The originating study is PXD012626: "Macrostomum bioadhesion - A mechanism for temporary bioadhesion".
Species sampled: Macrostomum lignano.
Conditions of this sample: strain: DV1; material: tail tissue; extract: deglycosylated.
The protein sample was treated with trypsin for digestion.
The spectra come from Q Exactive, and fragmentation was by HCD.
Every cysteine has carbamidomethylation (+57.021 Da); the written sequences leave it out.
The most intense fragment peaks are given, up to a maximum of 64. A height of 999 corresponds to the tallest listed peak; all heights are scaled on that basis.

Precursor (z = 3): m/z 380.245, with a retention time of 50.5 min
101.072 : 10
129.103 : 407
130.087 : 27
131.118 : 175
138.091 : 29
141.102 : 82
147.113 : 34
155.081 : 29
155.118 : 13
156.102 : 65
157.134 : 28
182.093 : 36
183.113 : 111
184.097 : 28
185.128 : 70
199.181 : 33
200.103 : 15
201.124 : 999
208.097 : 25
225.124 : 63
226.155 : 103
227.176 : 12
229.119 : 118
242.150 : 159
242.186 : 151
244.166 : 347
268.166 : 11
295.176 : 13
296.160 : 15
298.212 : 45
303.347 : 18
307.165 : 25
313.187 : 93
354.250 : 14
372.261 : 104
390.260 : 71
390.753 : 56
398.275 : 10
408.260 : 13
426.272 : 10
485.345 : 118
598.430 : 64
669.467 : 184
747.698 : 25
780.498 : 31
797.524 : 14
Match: DLLQAILKPK
Confidence: near certain, 99%
Modifications: none | Bond coverage: 8 of 9 | Order taken from the database: D1-L2
Peak identities: 101.072 is Q immonium; 129.103 is y1-H2O; 130.087 is y1-NH3; 147.113 is y1; 157.134 is internal-AI-CO; 185.128 is internal-AI; 199.181 is internal-LL-CO; 200.103 is internal-QA; 201.124 is a2; 226.155 is y2-H2O; 227.176 is internal-LL; 229.119 is b2; 242.150 is internal-LQ; 242.186 is internal-LK; 244.166 is y2; 298.212 is internal-AIL; 313.187 is internal-LQA; 354.250 is y3-H2O; 372.261 is y3; 390.753 is y7-NH3(2+); 426.272 is internal-LLQA; 485.345 is y4; 598.430 is y5; 669.467 is y6; 780.498 is y7-NH3; 797.524 is y7